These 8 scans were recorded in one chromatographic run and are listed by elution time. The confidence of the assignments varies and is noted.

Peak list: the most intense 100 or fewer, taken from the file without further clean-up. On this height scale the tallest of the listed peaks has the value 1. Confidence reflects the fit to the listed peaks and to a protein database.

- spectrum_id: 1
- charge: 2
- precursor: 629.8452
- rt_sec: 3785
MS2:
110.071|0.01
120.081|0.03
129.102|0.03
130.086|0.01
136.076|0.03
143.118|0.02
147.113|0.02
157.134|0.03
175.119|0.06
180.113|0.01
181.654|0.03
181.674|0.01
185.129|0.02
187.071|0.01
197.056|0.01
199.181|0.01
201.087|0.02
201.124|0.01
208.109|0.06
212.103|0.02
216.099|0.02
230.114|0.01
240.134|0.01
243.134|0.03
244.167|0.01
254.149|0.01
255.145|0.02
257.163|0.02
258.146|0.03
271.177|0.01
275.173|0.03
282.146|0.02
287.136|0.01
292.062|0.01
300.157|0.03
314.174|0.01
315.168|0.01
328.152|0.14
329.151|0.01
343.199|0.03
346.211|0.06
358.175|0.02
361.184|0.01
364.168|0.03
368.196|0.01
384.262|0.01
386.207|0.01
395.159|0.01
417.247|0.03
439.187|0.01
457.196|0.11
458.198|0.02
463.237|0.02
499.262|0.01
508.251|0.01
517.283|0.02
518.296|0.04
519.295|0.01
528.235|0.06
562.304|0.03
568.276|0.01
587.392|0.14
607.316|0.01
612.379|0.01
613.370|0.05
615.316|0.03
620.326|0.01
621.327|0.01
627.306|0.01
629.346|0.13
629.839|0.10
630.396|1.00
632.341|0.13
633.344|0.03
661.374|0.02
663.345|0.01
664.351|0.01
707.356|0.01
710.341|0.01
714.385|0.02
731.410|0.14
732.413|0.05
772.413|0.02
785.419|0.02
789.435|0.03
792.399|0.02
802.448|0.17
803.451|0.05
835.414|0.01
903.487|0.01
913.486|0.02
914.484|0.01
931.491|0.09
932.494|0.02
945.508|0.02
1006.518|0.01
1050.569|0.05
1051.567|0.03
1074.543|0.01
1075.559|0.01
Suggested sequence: LAEGVQVVVC[+57.0215]GK
ID confidence: very likely, 90%
Modifications: carbamidomethylation on C10
Share of listed intensity explained: 8%
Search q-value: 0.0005
From protein: Exodeoxyribonuclease 7 large subunit (xseA, P9WF31)
Protein positions: 76-87
Precursor neutral mass: 1257.676 Da
Ions assigned: 129.10 is y1-18, 130.09 is y1-17, 147.11 is y1, 157.13 is a2, 185.13 is b2, 314.17 is b3, 364.17 is y3, 463.24 is y4, 562.30 is y5, 621.33 is parent-17^2, 661.37 is y6, 772.41 is y7-17, 789.44 is y7, 945.51 is y9

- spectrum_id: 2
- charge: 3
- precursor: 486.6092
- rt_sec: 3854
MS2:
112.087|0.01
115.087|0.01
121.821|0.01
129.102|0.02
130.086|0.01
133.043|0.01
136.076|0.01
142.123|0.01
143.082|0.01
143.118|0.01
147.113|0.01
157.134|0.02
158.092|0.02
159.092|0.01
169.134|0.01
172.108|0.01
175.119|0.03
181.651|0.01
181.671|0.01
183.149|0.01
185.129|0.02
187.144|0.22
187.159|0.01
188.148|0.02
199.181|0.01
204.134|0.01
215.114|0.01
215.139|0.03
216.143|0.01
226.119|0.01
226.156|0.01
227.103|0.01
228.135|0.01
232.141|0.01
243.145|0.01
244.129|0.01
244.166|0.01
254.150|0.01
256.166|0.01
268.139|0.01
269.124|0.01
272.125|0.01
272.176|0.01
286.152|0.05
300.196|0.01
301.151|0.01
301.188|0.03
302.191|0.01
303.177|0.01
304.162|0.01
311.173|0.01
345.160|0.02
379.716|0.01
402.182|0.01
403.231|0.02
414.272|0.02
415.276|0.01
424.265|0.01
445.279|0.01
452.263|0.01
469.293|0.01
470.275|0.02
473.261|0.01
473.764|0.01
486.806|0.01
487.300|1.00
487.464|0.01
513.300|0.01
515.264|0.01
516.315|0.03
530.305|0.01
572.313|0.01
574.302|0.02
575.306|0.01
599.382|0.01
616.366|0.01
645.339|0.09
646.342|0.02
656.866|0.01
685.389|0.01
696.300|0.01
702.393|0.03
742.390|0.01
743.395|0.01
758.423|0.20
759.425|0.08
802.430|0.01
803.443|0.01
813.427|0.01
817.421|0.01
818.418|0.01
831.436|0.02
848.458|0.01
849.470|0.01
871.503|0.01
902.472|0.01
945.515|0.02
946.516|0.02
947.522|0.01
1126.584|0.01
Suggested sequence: unknown
Precursor neutral mass: 1456.806 Da

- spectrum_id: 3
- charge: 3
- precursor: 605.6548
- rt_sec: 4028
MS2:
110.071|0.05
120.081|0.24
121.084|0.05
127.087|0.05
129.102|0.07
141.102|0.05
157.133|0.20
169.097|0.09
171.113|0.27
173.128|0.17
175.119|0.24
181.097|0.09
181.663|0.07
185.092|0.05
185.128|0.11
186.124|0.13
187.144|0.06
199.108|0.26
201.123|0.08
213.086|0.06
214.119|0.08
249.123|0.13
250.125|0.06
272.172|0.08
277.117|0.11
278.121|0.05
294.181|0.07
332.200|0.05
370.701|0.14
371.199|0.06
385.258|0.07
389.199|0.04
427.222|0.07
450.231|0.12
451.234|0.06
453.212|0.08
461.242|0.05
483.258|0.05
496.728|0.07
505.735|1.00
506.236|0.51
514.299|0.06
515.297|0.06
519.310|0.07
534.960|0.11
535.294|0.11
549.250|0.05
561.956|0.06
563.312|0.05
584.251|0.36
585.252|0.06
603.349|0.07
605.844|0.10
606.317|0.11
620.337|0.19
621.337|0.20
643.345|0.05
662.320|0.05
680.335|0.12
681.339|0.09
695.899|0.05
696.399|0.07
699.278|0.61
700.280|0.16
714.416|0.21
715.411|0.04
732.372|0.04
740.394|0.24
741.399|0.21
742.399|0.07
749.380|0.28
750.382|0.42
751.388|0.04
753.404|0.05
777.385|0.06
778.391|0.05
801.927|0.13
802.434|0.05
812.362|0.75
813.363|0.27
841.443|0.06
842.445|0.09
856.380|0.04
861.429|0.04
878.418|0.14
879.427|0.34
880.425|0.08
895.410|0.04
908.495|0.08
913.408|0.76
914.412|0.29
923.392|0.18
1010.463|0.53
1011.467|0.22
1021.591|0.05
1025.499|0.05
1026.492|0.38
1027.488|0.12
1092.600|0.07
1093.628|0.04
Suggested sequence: ISLHNDPPVTPEEPLR picked at isotope +1
ID confidence: very likely, 90%
Modifications: none
Share of listed intensity explained: 13%
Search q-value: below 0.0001
From protein: Conserved protein (Rv0552, O06418)
Protein positions: 430-445
Precursor neutral mass: 1813.943 Da (M+1 peak)
Ions assigned: 110.07 is immonium H, 173.13 is a2, 175.12 is y1, 201.12 is b2, 370.70 is y6^2, 385.26 is y3, 389.20 is b7^2, 514.30 is y4, 643.35 is y5, 662.32 is b6-18, 680.34 is b6, 681.34 is b6 isotope, 740.39 is y6, 741.40 is y6 isotope, 742.40 is y6 2nd isotope, 777.39 is b7, 778.39 is b7 isotope, 841.44 is y7, 842.45 is y7 isotope

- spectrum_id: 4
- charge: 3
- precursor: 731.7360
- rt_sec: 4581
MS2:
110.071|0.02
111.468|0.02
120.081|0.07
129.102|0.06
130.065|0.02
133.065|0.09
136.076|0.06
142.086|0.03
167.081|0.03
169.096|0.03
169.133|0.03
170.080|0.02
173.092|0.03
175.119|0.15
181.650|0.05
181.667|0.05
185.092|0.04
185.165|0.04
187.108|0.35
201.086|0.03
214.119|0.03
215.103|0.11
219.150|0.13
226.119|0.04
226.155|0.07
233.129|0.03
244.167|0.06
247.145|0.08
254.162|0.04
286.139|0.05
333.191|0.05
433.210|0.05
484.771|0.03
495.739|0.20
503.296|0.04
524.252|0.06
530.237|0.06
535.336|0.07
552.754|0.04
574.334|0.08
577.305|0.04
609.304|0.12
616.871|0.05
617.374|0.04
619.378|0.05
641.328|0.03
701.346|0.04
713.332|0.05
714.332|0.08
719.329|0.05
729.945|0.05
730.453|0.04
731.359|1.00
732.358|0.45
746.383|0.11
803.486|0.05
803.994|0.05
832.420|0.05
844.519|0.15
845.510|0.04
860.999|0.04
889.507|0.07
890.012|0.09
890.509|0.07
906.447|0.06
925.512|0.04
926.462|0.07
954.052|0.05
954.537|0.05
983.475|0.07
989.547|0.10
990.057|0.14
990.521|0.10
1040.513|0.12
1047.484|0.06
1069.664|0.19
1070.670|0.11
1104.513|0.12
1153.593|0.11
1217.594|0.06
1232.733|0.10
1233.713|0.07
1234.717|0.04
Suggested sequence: DVAEGDFLIYPKPKPIPHR picked at isotope +1
ID confidence: near certain, 99%
Modifications: none
Share of listed intensity explained: 32%
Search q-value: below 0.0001
From protein: Iron-sulfur cluster assembly SufBD family protein Rv1461 (Rv1461, P9WFP7)
Protein positions: 360-378
Precursor neutral mass: 2192.186 Da (M+1 peak)
Ions assigned: 110.07 is immonium H, 120.08 is immonium F, 136.08 is immonium Y, 175.12 is y1, 187.11 is a2, 215.10 is b2, 286.14 is b3, 433.21 is int. GDFL, 535.34 is y9^2, 616.87 is y10^2, 617.37 is y10^2 isotope, 619.38 is y5, 729.95 is y12^2, 803.49 is y13^2, 803.99 is y13^2 isotope, 844.52 is y7, 861.00 is y14^2, 889.51 is y15^2, 890.01 is y15^2 isotope, 890.51 is y15^2 2nd isotope, 989.55 is y17^2, 990.06 is y17^2 isotope, 1069.66 is y9, 1070.67 is y9 isotope, 1232.73 is y10

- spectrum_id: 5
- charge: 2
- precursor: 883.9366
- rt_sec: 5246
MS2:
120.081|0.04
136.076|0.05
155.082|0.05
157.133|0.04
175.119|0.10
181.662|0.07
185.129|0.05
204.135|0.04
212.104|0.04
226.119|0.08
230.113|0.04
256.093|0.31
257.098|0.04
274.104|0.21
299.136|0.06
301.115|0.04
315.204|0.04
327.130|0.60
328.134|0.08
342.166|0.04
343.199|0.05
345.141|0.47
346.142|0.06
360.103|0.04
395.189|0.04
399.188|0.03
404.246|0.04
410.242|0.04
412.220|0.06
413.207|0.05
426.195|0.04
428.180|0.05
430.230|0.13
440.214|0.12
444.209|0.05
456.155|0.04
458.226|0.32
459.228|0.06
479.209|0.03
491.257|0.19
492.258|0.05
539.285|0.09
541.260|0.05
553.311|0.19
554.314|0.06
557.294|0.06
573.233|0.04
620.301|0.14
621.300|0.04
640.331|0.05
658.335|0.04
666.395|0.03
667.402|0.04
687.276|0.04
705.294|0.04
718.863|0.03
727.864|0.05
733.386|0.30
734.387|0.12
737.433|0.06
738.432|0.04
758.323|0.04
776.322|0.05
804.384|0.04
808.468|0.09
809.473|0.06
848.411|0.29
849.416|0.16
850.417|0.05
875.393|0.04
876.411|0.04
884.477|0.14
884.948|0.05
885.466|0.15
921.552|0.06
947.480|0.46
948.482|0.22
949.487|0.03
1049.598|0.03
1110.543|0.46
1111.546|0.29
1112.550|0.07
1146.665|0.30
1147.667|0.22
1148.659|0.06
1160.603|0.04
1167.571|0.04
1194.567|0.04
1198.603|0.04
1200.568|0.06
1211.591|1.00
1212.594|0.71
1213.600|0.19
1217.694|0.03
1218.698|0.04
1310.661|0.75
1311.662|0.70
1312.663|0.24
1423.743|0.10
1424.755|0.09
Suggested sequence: unassigned
Precursor neutral mass: 1765.859 Da

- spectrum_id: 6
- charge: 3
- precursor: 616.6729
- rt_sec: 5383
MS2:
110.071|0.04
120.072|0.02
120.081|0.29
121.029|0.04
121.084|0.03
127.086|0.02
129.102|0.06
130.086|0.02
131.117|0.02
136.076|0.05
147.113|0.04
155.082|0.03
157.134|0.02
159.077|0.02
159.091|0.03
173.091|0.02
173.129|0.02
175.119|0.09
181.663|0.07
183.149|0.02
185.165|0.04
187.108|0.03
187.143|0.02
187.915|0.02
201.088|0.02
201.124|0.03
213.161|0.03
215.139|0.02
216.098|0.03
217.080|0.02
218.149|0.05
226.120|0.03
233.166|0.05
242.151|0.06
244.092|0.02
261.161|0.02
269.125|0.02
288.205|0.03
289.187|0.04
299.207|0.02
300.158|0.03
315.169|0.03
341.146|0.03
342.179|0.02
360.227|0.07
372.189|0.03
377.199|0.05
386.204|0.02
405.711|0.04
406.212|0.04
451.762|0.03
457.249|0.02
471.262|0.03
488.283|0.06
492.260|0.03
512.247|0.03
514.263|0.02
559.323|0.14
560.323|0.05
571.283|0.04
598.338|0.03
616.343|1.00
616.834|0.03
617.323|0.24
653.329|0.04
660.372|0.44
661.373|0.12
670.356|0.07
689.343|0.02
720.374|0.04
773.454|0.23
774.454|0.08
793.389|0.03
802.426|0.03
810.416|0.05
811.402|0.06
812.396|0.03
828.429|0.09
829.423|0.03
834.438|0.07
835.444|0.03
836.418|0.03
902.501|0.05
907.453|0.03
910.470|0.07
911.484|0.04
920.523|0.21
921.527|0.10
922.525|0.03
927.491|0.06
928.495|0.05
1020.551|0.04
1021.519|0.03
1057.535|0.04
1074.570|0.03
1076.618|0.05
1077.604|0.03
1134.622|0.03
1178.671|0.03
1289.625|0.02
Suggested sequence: LQNTNVTGVFLTAQAAAK picked at isotope +1
ID confidence: near certain, 99%
Modifications: none
Share of listed intensity explained: 69%
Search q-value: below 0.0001
From protein: Probable short-chain type dehydrogenase/reductase (Rv1928c, P95286)
Protein positions: 115-132
Precursor neutral mass: 1846.997 Da (M+1 peak)
Ions assigned: 120.08 is immonium F, 121.08 is immonium F isotope, 129.10 is y1-18, 130.09 is y1-17, 147.11 is y1, 155.08 is int. TA-18, 159.08 is int. TG, 173.09 is int. TA, 187.14 is int. LT-28, 201.12 is y2-17, 215.14 is int. LT, 216.10 is int. NT, 218.15 is y2, 233.17 is int. FL-28, 242.15 is b2, 261.16 is int. FL, 289.19 is y3, 315.17 is int. TNV, 342.18 is int. AQAA, 360.23 is y4, 372.19 is int. NVTG, 451.76 is y9-18^2, 457.25 is b4, 471.26 is y5-17, 488.28 is y5, 559.32 is y6, 560.32 is y6 isotope, 571.28 is b5, 616.34 is parent^3, 653.33 is b6-17, 660.37 is y7, 661.37 is y7 isotope, 670.36 is b6, 773.45 is y8, 774.45 is y8 isotope, 810.42 is b8-18, 811.40 is b8-17, 828.43 is b8, 902.50 is y9-18, 910.47 is b9-17, 920.52 is y9, 921.53 is y9 isotope, 922.53 is y9 2nd isotope, 927.49 is b9, 928.50 is b9 isotope, 1057.54 is b10-17, 1074.57 is b10, 1076.62 is y11

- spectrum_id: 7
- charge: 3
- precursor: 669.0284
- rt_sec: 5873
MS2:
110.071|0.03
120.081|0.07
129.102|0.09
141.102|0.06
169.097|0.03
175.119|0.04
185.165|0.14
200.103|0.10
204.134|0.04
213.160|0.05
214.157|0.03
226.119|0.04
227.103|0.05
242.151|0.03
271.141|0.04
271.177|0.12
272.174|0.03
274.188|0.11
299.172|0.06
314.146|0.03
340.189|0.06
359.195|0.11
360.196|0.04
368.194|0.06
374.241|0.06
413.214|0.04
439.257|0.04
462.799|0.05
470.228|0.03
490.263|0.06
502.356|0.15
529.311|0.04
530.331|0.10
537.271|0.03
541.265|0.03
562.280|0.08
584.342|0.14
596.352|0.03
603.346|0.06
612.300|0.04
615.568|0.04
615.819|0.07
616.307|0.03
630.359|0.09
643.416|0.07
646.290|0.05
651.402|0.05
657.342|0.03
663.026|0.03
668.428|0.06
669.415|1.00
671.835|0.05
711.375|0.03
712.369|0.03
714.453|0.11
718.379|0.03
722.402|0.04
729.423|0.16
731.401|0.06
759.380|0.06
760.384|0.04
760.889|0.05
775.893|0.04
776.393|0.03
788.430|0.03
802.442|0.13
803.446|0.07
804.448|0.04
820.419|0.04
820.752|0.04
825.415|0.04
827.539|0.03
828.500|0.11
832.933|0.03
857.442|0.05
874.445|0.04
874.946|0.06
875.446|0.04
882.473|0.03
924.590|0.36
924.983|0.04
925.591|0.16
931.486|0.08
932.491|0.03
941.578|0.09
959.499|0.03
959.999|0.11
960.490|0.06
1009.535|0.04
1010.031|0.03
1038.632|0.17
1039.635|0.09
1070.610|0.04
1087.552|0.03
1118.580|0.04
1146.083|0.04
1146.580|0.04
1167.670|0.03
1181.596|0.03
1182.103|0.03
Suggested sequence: QLVIDAVFNAEHAGPGIPR picked at isotope +1
ID confidence: toss-up, 55%
Precursor neutral mass: 2004.063 Da (M+1 peak)
Ions assigned: 110.07 is immonium H, 120.08 is immonium F, 175.12 is y1, 214.16 is a2, 242.15 is b2, 272.17 is y2, 596.35 is y6, 663.03 is parent-17^3, 718.38 is y14^2, 722.40 is b7-17, 775.89 is y15^2, 776.39 is y15^2 isotope, 1118.58 is y11

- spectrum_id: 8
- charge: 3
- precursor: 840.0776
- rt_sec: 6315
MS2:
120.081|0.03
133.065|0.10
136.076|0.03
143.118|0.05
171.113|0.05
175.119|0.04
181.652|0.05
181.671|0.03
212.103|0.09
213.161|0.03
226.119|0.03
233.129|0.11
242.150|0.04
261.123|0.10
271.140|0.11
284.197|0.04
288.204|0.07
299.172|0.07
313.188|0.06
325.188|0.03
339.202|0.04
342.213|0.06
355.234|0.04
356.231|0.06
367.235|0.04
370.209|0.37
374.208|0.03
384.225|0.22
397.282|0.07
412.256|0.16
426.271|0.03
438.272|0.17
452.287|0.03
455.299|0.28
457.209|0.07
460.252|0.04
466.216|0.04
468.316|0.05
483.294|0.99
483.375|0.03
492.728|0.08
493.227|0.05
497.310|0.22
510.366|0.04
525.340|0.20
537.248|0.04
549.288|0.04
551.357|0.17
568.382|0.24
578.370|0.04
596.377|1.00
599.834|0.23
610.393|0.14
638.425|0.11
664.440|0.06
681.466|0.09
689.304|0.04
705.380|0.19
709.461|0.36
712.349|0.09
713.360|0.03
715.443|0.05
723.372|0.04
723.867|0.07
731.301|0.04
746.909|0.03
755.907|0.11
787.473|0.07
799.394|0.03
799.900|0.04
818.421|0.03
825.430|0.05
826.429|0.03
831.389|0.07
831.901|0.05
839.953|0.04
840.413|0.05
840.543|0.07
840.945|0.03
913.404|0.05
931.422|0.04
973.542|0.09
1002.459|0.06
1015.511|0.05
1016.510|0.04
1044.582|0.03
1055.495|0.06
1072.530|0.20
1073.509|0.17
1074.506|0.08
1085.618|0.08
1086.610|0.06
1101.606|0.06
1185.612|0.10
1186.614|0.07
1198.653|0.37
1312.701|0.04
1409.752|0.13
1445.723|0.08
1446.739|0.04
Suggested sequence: GPAAESM[+15.9949]AVTAAPYIGW[+3.9949]LYTTAEK
ID confidence: toss-up, 40%
Precursor neutral mass: 2517.211 Da
Ions assigned: 136.08 is immonium Y, 226.12 is b3, 549.29 is y5, 712.35 is y6, 723.37 is y12^2, 731.30 is b8, 825.43 is y7, 826.43 is y7 isotope, 913.40 is b10-18, 931.42 is b10, 1002.46 is b11, 1015.51 is y8, 1016.51 is y8 isotope, 1055.50 is b12-18, 1072.53 is y9, 1073.51 is b12, 1074.51 is b12 isotope, 1185.61 is y10, 1186.61 is y10 isotope, 1445.72 is y12

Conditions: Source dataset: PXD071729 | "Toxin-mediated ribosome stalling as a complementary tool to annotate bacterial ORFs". Derived from Mycobacterium tuberculosis H37Rv. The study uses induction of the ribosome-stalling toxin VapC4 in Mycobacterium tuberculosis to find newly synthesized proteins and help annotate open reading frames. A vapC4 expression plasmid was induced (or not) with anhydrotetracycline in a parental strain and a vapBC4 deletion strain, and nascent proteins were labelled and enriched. Proteins were cut into peptides with trypsin. The measurements were made on Orbitrap Eclipse.